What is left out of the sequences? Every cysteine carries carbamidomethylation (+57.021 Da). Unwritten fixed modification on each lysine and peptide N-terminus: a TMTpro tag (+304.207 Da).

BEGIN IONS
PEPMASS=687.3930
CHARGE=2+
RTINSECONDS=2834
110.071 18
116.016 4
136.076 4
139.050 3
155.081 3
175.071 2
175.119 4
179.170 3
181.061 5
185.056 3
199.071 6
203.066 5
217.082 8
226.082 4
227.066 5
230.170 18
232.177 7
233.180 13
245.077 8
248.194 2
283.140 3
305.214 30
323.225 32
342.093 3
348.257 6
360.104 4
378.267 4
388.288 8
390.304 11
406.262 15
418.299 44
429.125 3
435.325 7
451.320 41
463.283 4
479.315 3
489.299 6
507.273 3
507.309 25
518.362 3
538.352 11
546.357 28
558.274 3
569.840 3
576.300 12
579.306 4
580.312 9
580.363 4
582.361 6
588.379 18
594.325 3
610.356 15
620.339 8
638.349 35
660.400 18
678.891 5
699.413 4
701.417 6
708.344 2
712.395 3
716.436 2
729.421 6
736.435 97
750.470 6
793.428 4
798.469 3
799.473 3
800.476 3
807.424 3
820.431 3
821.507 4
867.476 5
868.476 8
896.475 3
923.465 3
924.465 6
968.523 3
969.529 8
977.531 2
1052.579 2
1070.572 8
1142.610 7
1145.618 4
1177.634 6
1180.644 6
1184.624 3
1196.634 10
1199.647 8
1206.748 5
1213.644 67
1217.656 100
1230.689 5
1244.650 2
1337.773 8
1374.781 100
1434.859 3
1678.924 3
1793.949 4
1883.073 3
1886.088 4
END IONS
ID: TTMPGMK
Match probability: 90%
PTMs: only the fixed ones | Calculated monoisotopic mass: 1372.7704 Da | Matched intensity: 27% | Protein's organism: Rattus norvegicus | Measured neutral mass: 1372.771 Da | Residues the ladder does not order: P4-G5
What each peak is:
305.214,whole tag
378.267,a1
406.262,b1
451.320,y1
479.315,a2
489.299,b2-H2O
507.309,b2
582.361,y2
610.356,a3
620.339,b3-H2O
638.349,b3
736.435,y4
867.476,y5
923.465,b6
968.523,y6

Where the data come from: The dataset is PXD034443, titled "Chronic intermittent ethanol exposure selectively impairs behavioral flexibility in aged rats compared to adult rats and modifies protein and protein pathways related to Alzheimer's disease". Sample origin: Rattus norvegicus. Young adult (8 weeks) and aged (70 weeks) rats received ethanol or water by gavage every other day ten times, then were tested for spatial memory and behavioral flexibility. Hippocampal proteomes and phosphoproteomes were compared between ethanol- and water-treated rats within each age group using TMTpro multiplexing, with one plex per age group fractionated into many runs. Sample conditions: material: hippocampus; time: aged (70 weeks old at start); tmt mix: ethanol gavage and water gavage rats; fraction: 13. Enzyme: trypsin. The mass spectrometer was Q Exactive HF.